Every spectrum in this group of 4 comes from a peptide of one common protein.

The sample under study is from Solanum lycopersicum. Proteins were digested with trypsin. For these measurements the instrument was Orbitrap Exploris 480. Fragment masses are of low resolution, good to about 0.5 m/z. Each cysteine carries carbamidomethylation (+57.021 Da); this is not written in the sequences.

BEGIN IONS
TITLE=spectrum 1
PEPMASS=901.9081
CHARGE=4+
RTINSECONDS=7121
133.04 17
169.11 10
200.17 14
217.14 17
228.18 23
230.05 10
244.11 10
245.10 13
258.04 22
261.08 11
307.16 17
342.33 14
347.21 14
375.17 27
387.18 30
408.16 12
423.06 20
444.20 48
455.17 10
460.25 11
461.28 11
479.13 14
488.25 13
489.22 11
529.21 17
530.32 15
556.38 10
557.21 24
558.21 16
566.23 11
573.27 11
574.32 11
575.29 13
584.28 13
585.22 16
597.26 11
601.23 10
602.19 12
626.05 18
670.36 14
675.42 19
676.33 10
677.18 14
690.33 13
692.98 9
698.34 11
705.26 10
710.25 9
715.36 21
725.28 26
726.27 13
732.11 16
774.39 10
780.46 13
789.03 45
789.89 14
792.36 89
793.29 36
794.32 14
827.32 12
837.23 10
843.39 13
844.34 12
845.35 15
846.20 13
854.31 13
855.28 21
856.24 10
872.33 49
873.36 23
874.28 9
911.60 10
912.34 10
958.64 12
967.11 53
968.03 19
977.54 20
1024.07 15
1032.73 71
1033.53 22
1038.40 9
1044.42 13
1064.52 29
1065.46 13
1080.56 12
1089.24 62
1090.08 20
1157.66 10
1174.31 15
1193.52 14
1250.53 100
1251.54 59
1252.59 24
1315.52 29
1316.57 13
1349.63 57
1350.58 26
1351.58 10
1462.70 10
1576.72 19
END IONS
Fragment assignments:
307.16	y2 +CK
408.16	y3 +T
479.13	y4 +A
792.36	y7 +PSE
977.54	y9 +GK
1064.52	y10 +S
1193.52	y11 +E
597.26	y11 2+
1250.53	y12 +G
1349.63	y13 +V
675.42	y13 2+
1462.70	y14 +L
732.11	y14 2+
1576.72	y15 +N
789.03	y15 2+
845.35	y16 2+ +I
967.11	y18 2+ +EN
1032.73	y19 2+ +M
1089.24	y20 2+ +I
1174.31	y22 2+ +GI
423.06	b3 +FDC
725.28	b6 +STN
872.33	b7 +F
1315.52	b11
774.39	y7-H2O
245.10	b2-H2O
854.31	b7-H2O
855.28	b7-NH3
958.64	b16 2+ or y18-NH3 2+
726.27	b6 isotope
793.29	y7 isotope
856.24	b7-NH3 isotope
873.36	b7 isotope
1065.46	y10 isotope
1251.54	y12 isotope
1316.57	b11 isotope
1350.58	y13 isotope
What it could be:
1. FDCSTNFPCEGIIMENINLVGESGKPSEATCK [very strong]

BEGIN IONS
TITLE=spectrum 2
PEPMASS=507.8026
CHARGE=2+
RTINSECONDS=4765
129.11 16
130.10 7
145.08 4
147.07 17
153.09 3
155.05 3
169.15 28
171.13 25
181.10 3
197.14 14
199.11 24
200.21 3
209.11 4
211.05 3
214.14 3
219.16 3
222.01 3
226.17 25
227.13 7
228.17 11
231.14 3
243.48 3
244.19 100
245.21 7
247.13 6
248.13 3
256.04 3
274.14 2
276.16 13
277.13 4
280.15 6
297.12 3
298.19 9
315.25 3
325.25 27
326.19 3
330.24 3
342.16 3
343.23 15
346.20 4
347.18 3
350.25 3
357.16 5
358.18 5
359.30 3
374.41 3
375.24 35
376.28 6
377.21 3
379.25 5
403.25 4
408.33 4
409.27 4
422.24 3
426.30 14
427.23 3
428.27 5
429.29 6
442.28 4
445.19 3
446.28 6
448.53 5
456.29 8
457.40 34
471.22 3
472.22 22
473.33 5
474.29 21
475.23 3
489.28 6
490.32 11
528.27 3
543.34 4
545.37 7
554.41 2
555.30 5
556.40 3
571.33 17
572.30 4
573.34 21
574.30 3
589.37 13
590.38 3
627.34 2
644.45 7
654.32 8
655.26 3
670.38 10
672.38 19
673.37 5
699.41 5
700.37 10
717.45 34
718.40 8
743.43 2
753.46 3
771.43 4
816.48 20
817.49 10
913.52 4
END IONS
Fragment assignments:
147.07	y1 +K
244.19	y2 +P
343.23	y3 +V
442.28	y4 +V
589.37	y5 +F
717.45	y6 +Q
816.48	y7 +V
913.52	y8 +P
457.40	y8 2+
199.11	b2 +TP
298.19	b3 +V
426.30	b4 +Q
573.34	b5 +F
672.38	b6 +V
771.43	b7 +V
129.11	y1-H2O
226.17	y2-H2O
325.25	y3-H2O
571.33	y5-H2O
700.37	y6-NH3
181.10	b2-H2O
280.15	b3-H2O
555.30	b5-H2O
654.32	b6-H2O
753.46	b7-H2O
171.13	a2
427.23	b4 isotope
574.30	b5 isotope
590.38	y5 isotope
673.37	b6 isotope
718.40	y6 isotope
817.49	y7 isotope
What it could be:
1. TPVQFVVPK [very strong]

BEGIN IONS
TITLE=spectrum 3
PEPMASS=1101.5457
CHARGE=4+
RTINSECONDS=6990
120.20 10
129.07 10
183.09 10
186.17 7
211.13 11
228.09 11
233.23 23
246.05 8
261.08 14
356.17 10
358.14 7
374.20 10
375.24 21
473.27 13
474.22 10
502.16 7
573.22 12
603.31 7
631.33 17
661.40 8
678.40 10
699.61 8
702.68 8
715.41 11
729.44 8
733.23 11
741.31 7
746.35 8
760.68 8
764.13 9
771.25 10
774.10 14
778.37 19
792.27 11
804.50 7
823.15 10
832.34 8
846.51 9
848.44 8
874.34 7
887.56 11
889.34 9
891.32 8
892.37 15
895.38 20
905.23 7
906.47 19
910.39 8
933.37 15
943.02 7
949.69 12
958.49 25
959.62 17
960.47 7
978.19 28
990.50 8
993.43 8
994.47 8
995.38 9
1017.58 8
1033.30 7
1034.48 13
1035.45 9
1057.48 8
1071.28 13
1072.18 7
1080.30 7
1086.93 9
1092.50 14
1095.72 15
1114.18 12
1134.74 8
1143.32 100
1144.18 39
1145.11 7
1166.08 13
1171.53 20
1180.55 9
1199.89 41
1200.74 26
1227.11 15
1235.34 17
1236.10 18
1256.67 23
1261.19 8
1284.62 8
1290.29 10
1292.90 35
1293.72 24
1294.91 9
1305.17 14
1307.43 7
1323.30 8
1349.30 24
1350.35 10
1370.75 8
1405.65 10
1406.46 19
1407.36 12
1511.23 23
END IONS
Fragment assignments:
246.05	y2 +VK
374.20	y3 +Q
473.27	y4 +V
631.33	y6 +SA
778.37	y7 +F
906.47	y8 +Q
1034.48	y9 +Q
1114.18	y18 2+
1171.53	y19 2+ +N
1235.34	y20 2+ +Q
1292.90	y21 2+ +D
1349.30	y22 2+ +I
1405.65	y23 2+ +I
1511.23	y25 2+ +PI
261.08	b2 +FL
375.24	b3 +N
603.31	b5 +VE
993.43	b8 +M(+15.99)QD
1092.50	b9 +V
910.39	b15 2+
129.07	y1-H2O
356.17	y3-H2O
1017.58	y9-NH3
358.14	b3-NH3
733.23	b6-NH3
233.23	a2
1035.45	y9 isotope
What it could be:
1. FLNVEM(+15.99)QDVKYPIIIDQNYCDRVEPCIQQFSAVQVK [very strong]

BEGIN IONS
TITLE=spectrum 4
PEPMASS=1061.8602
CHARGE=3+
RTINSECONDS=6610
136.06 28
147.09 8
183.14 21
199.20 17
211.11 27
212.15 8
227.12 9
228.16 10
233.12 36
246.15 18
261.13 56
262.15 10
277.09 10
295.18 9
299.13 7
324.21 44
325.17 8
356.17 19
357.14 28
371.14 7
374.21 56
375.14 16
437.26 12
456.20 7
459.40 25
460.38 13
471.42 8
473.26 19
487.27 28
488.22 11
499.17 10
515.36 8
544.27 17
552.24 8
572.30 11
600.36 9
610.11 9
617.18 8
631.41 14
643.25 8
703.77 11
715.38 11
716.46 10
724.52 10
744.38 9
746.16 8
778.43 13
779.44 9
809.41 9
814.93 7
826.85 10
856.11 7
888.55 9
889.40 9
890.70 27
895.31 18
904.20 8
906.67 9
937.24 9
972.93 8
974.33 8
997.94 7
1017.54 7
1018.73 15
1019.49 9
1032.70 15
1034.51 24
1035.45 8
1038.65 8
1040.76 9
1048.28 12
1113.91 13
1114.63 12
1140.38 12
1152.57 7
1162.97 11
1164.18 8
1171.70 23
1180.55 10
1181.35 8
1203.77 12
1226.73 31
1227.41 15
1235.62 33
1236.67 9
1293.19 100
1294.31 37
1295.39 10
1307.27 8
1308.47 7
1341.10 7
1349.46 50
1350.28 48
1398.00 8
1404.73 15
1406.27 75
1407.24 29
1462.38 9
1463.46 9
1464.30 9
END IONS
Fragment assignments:
147.09	y1 +K
246.15	y2 +V
473.26	y4 +VQ
544.27	y5 +A
631.41	y6 +S
778.43	y7 +F
1034.51	y9 +QQ
1404.73	y12 +PCI
1032.70	y17 2+
1113.91	y18 2+ +Y
1349.46	y22 2+
1462.38	y24 2+ +II
261.13	b2 +YP
487.27	b4 +II
600.36	b5 +I
715.38	b6 +D
890.70	b14 2+
1203.77	b19 2+
228.16	y2-H2O
456.20	y4-NH3
1017.54	y9-NH3
233.12	a2
356.17	b3-H2O or y3-H2O
374.21	y3 or b3
136.06	imm(Y)
488.22	b4 isotope
1035.45	y9 isotope
What it could be:
1. YPIIIDQNYCDRVEPCIQQFSAVQVK [very strong]

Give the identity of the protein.
Polygalacturonase-2 (PG2, P05117).

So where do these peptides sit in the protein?
TPVQFVVPK (107-115), FLNVEMQDVKYPIIIDQNYCDRVEPCIQQFSAVQVK (343-378), YPIIIDQNYCDRVEPCIQQFSAVQVK (353-378), FDCSTNFPCEGIIMENINLVGESGKPSEATCK (397-428).

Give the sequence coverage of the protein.
77 of 457 residues (17%).